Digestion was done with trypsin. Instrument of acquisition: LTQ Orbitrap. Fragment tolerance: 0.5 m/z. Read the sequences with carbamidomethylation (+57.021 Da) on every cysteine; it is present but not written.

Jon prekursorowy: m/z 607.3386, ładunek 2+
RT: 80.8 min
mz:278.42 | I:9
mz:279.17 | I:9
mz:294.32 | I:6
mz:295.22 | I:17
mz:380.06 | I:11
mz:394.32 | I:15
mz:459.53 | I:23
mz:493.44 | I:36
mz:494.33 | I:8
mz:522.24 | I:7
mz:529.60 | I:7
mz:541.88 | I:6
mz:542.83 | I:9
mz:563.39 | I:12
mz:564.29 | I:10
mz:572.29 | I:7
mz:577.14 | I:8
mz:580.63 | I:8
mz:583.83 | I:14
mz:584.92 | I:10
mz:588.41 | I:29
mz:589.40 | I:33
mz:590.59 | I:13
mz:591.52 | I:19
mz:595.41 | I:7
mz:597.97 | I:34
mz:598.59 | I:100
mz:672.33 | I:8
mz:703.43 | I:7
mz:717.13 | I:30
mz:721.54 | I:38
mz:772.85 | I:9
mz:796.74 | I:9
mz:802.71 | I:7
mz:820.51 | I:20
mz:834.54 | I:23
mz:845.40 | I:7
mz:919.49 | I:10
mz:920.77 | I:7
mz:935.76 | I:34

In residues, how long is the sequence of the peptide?
The peptide is 10 residues long.

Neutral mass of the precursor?
It is 1212.663 Da, since (m/z − 1.00728) × 2 gives that value.

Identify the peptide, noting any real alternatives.
MFTLLDVVNR[+6.0201] (99%)

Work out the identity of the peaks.
parent-18^2 598.59, y(6) 721.54, y(4) 493.44, y(8) 935.76, b(5)-18 588.41, y(7) 834.54, y(8)-18^2 459.53, b(7) 820.51, y(2) 295.22, y(3) 394.32, b(8) 919.49, b(2) 279.17, y(4) M+1 494.33, y(9)^2 541.88

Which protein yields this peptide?
Chondroitin sulfate proteoglycan 4 (Cspg4, Q8VHY0), residues 494 to 503.

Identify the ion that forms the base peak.
m/z 598.59, ion parent-18^2, the whole peptide after loss of water.

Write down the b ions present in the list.
b2, b7 and b8.